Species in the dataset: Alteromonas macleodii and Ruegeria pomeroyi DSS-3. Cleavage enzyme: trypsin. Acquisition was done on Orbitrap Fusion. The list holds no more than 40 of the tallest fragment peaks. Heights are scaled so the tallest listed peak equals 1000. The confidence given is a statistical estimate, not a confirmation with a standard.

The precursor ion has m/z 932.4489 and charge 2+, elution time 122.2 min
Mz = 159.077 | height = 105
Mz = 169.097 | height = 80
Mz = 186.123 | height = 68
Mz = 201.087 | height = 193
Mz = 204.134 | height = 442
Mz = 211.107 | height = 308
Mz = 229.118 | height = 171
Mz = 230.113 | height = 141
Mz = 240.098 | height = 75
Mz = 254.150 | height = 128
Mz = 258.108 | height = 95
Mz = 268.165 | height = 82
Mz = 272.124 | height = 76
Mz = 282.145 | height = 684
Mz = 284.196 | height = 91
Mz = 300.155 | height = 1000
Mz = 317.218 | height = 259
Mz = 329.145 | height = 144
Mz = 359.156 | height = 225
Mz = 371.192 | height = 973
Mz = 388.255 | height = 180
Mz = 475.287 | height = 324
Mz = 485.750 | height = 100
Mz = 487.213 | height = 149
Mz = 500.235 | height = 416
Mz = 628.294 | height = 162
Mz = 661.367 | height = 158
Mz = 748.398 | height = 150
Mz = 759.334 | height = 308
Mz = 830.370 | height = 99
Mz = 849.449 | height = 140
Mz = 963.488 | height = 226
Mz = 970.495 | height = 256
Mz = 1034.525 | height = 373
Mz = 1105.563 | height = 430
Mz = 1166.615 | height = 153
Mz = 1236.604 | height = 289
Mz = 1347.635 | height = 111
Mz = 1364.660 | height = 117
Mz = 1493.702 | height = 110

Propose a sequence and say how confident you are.
(+42.01)-VSAAEQMAANTSWSALGK (very strong)

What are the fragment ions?
204.134: y2
317.218: y3
388.255: y4
475.287: y5
661.367: y6
748.398: y7
849.449: y8
963.488: y9
1034.525: y10
1105.563: y11
1236.604: y12
1364.660: y13
1493.702: y14
229.118: b2
300.155: b3
371.192: b4
500.235: b5
628.294: b6
759.334: b7
830.370: b8
186.123: y2-H2O
1347.635: y13-NH3
211.107: b2-H2O
282.145: b3-H2O
159.077: SA internal
201.087: AE internal
230.113: SAA internal
240.098: EQ-H2O internal
258.108: EQ internal
272.124: AAE internal
329.145: AEQ internal
359.156: SAAE internal